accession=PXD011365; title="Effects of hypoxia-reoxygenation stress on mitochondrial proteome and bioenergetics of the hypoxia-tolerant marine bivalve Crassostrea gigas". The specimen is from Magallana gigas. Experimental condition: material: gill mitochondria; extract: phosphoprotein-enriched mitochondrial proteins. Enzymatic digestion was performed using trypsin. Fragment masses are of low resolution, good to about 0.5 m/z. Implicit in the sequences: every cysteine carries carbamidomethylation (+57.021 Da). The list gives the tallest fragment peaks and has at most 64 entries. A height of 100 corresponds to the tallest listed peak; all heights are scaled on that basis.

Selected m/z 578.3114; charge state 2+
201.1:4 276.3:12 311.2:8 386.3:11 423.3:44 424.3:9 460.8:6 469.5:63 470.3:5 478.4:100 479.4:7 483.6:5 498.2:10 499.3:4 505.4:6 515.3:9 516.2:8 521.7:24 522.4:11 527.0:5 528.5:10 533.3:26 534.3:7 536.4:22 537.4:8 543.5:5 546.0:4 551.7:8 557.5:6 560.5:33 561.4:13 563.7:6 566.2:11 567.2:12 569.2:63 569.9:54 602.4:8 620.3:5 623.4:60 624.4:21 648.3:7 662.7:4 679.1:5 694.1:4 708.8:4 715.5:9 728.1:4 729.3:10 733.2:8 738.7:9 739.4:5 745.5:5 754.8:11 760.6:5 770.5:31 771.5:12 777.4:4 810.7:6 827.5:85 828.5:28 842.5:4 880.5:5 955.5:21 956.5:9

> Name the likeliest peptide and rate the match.
LSQGFSIFTR
Estimated probability: 0.99

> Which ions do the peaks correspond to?
478.4: y8^2+; 827.5: y7; 469.5: y8-18^2+; 569.2: p-18^2+; 623.4: y5; 423.3: y3; 770.5: y6; 828.5: y7 iso1; 533.3: b5; 521.7: y9^2+; 536.4: y4; 624.4: y5 iso1; 955.5: y8; 276.3: y2; 771.5: y6 iso1; 386.3: b4; 956.5: y8 iso1; 424.3: y3 iso1; 515.3: b5-18; 715.5: b7-18; 602.4: b6-18; 537.4: y4 iso1; 311.2: b3-18; 534.3: b5 iso1; 620.3: b6; 880.5: b8; 201.1: b2

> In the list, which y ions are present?
y2, y3, y4, y5, y6, y7, y8 and y9.